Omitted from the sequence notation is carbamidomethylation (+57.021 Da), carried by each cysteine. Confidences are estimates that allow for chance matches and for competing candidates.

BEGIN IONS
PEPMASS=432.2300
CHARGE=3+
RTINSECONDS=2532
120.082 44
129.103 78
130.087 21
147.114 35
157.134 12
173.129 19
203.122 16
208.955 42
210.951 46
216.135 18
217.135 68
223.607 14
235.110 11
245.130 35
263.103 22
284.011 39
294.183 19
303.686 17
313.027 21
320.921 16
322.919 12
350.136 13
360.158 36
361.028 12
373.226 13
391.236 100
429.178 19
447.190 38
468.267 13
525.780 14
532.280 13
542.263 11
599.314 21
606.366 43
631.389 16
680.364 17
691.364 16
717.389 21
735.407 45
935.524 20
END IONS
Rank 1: PFDSLESKPFK - very high, 99%
PTMs: none
Theoretical neutral mass: 1293.6605 Da
Explained intensity: 69%
Protein: Condensin-2 complex subunit H2 (NCAPH2, Q6IBW4)
Location: 322-332
Precursor neutral mass: 1293.668 Da
Order not fixed by the main ion series: S7-K8
What each peak is:
147.114	y1
294.183	y2
391.236	y3
606.366	y5
303.686	y5^2+
735.407	y6
935.524	y8
468.267	y8^2+
525.780	y9^2+
599.314	y10^2+
245.130	b2
360.158	b3
447.190	b4
129.103	y1-18
130.087	y1-17
373.226	y3-18
429.178	b4-18
542.263	b5-18
217.135	a2
216.135	SK internal
235.110	FD-28 internal
263.103	FD internal
350.136	FDS internal
120.082	immonium F

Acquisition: The specimen is from Homo sapiens. Spectra were acquired by HCD fragmentation.